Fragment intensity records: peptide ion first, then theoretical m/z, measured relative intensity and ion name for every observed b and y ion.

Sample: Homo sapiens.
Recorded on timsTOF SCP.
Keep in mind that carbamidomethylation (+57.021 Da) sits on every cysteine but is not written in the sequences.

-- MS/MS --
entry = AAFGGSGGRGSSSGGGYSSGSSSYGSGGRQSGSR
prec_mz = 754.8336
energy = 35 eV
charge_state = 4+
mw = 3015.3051
| Peak m/z | Height % | Annotation |
| ----- | ----- | ----- |
| 290.150 | 28 | b3 |
| 347.171 | 69 | b4 |
| 404.193 | 28 | b5 |
| 474.734 | 72 | y10(2+) |
| 491.225 | 35 | b6 |
| 534.263 | 72 | y5 |
| 540.247 | 67 | b13(2+) |
| 597.268 | 73 | b15(2+) |
| 599.782 | 16 | y12(2+) |
| 625.779 | 100 | b16(2+) |
| 643.298 | 48 | y13(2+) |
| 686.814 | 70 | y14(2+) |
| 707.311 | 47 | b17(2+) |
| 715.324 | 45 | y15(2+) |
| 750.827 | 77 | b18(2+) |
| 758.840 | 63 | y16(2+) |
| 802.356 | 60 | y17(2+) |
| 883.888 | 40 | y18(2+) |
| 912.399 | 40 | y19(2+) |
| 940.910 | 87 | y20(2+) |
| 969.420 | 52 | y21(2+) |
| 992.454 | 86 | b12 |
| 1079.486 | 84 | b13 |
| 1128.479 | 73 | y25(2+) |
| 1136.508 | 30 | b14 |
| 1193.529 | 39 | b15 |
| 1413.614 | 47 | b17 |

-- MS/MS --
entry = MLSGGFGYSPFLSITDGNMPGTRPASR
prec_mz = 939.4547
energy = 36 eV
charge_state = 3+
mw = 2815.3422
| Peak m/z | Height % | Annotation |
| ----- | ----- | ----- |
| 332.164 | 81 | b3 |
| 372.709 | 44 | y7(2+) |
| 421.236 | 100 | y8(2+) |
| 446.207 | 45 | b5 |
| 572.288 | 81 | y11(2+) |
| 593.275 | 79 | b6 |
| 650.297 | 49 | b7 |
| 736.867 | 100 | y14(2+) |
| 780.383 | 45 | y15(2+) |
| 813.360 | 14 | b8 |
| 836.925 | 95 | y16(2+) |
| 841.464 | 47 | y8 |
| 900.392 | 17 | b9 |
| 958.986 | 51 | y18(2+) |
| 1002.502 | 48 | y19(2+) |
| 1084.034 | 81 | y20(2+) |
| 1112.544 | 83 | y21(2+) |
| 1186.079 | 41 | y22(2+) |
| 1243.100 | 50 | y24(2+) |
| 1258.596 | 28 | y12 |
| 1286.616 | 25 | y25(2+) |

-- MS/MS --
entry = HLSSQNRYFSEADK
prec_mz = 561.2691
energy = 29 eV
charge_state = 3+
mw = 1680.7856
| Peak m/z | Height % | Annotation |
| ----- | ----- | ----- |
| 251.150 | 31 | b2 |
| 262.140 | 8 | y2 |
| 333.177 | 20 | y3 |
| 338.182 | 12 | b3 |
| 412.212 | 12 | b7(2+) |
| 425.214 | 11 | b4 |
| 430.195 | 2 | y7(2+) |
| 462.219 | 7 | y4 |
| 493.744 | 16 | b8(2+) |
| 508.246 | 2 | y8(2+) |
| 549.251 | 13 | y5 |
| 553.273 | 6 | b5 |
| 565.267 | 9 | y9(2+) |
| 567.278 | 18 | b9(2+) |
| 610.794 | 14 | b10(2+) |
| 629.297 | 5 | y10(2+) |
| 667.316 | 6 | b6 |
| 672.813 | 14 | y11(2+) |
| 675.315 | 21 | b11(2+) |
| 696.320 | 11 | y6 |
| 710.834 | 19 | b12(2+) |
| 716.329 | 100 | y12(2+) |
| 768.347 | 43 | b13(2+) |
| 772.871 | 46 | y13(2+) |
| 823.417 | 3 | b7 |
| 859.383 | 5 | y7 |
| 986.480 | 3 | b8 |
| 1129.527 | 4 | y9 |
| 1257.586 | 3 | y10 |
| 1431.650 | 2 | y12 |

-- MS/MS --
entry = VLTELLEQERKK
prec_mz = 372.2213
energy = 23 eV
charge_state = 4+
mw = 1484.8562
| Peak m/z | Height % | Annotation |
| ----- | ----- | ----- |
| 213.160 | 81 | b2 |
| 314.207 | 35 | b3 |
| 344.709 | 100 | y5(2+) |
| 409.230 | 57 | y6(2+) |
| 431.309 | 59 | y3 |
| 443.250 | 62 | b4 |
| 465.772 | 99 | y7(2+) |
| 522.314 | 77 | y8(2+) |
| 560.352 | 53 | y4 |
| 637.359 | 27 | y10(2+) |
| 688.410 | 76 | y5 |
| 817.453 | 44 | y6 |
| 930.537 | 26 | y7 |

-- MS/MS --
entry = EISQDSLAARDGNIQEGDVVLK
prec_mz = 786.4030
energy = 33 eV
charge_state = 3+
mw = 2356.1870
| Peak m/z | Height % | Annotation |
| ----- | ----- | ----- |
| 243.134 | 81 | b2 |
| 444.245 | 26 | y8(2+) |
| 630.382 | 60 | y6 |
| 757.402 | 6 | y14(2+) |
| 759.425 | 29 | y7 |
| 844.405 | 69 | b8 |
| 887.483 | 54 | y8 |
| 950.438 | 32 | b18(2+) |
| 950.492 | 43 | y18(2+) |
| 1049.506 | 100 | b20(2+) |
| 1058.037 | 33 | y20(2+) |

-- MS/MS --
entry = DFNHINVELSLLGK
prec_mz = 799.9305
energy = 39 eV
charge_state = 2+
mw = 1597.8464
| Peak m/z | Height % | Annotation |
| ----- | ----- | ----- |
| 317.218 | 72 | y3 |
| 377.146 | 55 | b3 |
| 430.302 | 27 | y4 |
| 514.204 | 65 | b4 |
| 517.334 | 100 | y5 |
| 627.289 | 33 | b5 |
| 630.419 | 41 | y6 |
| 741.331 | 81 | b6 |
| 759.461 | 40 | y7 |
| 840.400 | 62 | b7 |
| 858.529 | 65 | y8 |
| 972.572 | 51 | y9 |
| 1082.526 | 29 | b9 |
| 1085.656 | 27 | y10 |
| 1169.559 | 42 | b10 |

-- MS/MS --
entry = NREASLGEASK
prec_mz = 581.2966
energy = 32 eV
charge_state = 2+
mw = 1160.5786
| Peak m/z | Height % | Annotation |
| ----- | ----- | ----- |
| 305.182 | 88 | y3 |
| 471.231 | 54 | b4 |
| 558.263 | 14 | b5 |
| 671.347 | 81 | b6 |
| 691.362 | 67 | y7 |
| 728.369 | 61 | b7 |
| 762.399 | 34 | y8 |
| 857.411 | 100 | b8 |
| 928.448 | 72 | b9 |
| 1015.480 | 30 | b10 |

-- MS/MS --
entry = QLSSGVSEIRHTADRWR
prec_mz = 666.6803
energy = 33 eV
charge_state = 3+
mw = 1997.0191
| Peak m/z | Height % | Annotation |
| ----- | ----- | ----- |
| 242.150 | 36 | b2 |
| 259.153 | 69 | y3(2+) |
| 361.198 | 65 | y2 |
| 416.214 | 83 | b4 |
| 471.239 | 79 | y7(2+) |
| 473.235 | 38 | b5 |
| 517.299 | 66 | y3 |
| 549.289 | 77 | y8(2+) |
| 572.304 | 83 | b6 |
| 597.815 | 62 | b11(2+) |
| 605.831 | 55 | y9(2+) |
| 632.326 | 53 | y4 |
| 648.339 | 100 | b12(2+) |
| 670.353 | 28 | y10(2+) |
| 713.869 | 52 | y11(2+) |
| 741.371 | 68 | b14(2+) |
| 791.914 | 63 | y13(2+) |
| 819.421 | 60 | b15(2+) |
| 835.430 | 75 | y14(2+) |
| 878.945 | 68 | y15(2+) |
| 935.488 | 94 | y16(2+) |
| 941.470 | 42 | y7 |

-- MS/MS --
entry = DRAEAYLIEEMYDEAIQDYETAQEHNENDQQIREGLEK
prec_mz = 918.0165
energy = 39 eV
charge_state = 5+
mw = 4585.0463
| Peak m/z | Height % | Annotation |
| ----- | ----- | ----- |
| 466.745 | 81 | b8(2+) |
| 531.267 | 73 | b9(2+) |
| 543.252 | 72 | b5 |
| 550.807 | 50 | y9(2+) |
| 595.788 | 100 | b10(2+) |
| 661.308 | 75 | b11(2+) |
| 706.315 | 46 | b6 |
| 786.884 | 46 | y13(2+) |
| 800.353 | 52 | b13(2+) |
| 819.400 | 30 | b7 |
| 900.393 | 96 | b15(2+) |
| 932.484 | 67 | b8 |
| 1019.483 | 87 | y17(2+) |
| 1061.526 | 40 | b9 |
| 1070.007 | 12 | y18(2+) |
| 1100.606 | 25 | y9 |
| 1190.569 | 19 | b10 |
| 1273.573 | 49 | y21(2+) |
| 1337.602 | 54 | y22(2+) |

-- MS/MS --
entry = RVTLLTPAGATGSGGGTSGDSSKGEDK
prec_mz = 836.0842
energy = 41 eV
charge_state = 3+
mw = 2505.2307
| Peak m/z | Height % | Annotation |
| ----- | ----- | ----- |
| 448.204 | 61 | y4 |
| 455.279 | 94 | b9(2+) |
| 470.309 | 35 | b4 |
| 541.322 | 91 | b11(2+) |
| 576.299 | 58 | y5 |
| 583.393 | 27 | b5 |
| 584.260 | 100 | y12(2+) |
| 612.771 | 48 | y13(2+) |
| 641.281 | 52 | y14(2+) |
| 663.331 | 38 | y6 |
| 670.370 | 48 | b15(2+) |
| 684.440 | 26 | b6 |
| 684.797 | 78 | y15(2+) |
| 713.308 | 54 | y16(2+) |
| 750.363 | 18 | y7 |
| 827.861 | 82 | y19(2+) |
| 852.530 | 45 | b8 |
| 909.552 | 29 | b9 |
| 911.906 | 53 | y21(2+) |
| 922.411 | 37 | y9 |
| 980.589 | 40 | b10 |
| 1009.443 | 44 | y10 |
| 1030.024 | 76 | b23(2+) |
| 1081.636 | 41 | b11 |
| 1110.491 | 27 | y11 |
| 1123.056 | 37 | b25(2+) |
| 1138.658 | 13 | b12 |
| 1167.512 | 44 | y12 |
| 1281.555 | 19 | y14 |

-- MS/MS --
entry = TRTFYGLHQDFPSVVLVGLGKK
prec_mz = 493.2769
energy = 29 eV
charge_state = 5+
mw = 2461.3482
| Peak m/z | Height % | Annotation |
| ----- | ----- | ----- |
| 301.205 | 93 | y6(2+) |
| 332.229 | 52 | y3 |
| 359.204 | 66 | b3 |
| 407.281 | 84 | y8(2+) |
| 445.313 | 37 | y4 |
| 488.754 | 50 | b8(2+) |
| 502.335 | 70 | y5 |
| 506.272 | 76 | b4 |
| 552.783 | 48 | b9(2+) |
| 601.403 | 46 | y6 |
| 610.296 | 35 | b10(2+) |
| 669.336 | 45 | b5 |
| 683.831 | 38 | b11(2+) |
| 714.487 | 100 | y7 |
| 726.357 | 33 | b6 |
| 775.873 | 68 | b13(2+) |
| 812.464 | 41 | y15(2+) |
| 813.556 | 32 | y8 |
| 839.441 | 33 | b7 |
| 976.500 | 30 | b8 |

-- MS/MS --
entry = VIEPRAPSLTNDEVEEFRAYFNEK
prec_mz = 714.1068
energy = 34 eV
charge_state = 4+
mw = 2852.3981
| Peak m/z | Height % | Annotation |
| ----- | ----- | ----- |
| 342.202 | 83 | b3 |
| 390.198 | 40 | y3 |
| 482.285 | 82 | b9(2+) |
| 532.809 | 75 | b10(2+) |
| 537.267 | 86 | y4 |
| 537.772 | 95 | y8(2+) |
| 595.356 | 16 | b5 |
| 666.815 | 73 | y10(2+) |
| 716.349 | 81 | y11(2+) |
| 838.384 | 100 | y13(2+) |
| 850.478 | 68 | b8 |
| 895.405 | 66 | y14(2+) |
| 927.468 | 41 | y7 |
| 945.929 | 53 | y15(2+) |
| 963.562 | 22 | b9 |
| 1064.610 | 33 | b10 |
| 1332.622 | 45 | y10 |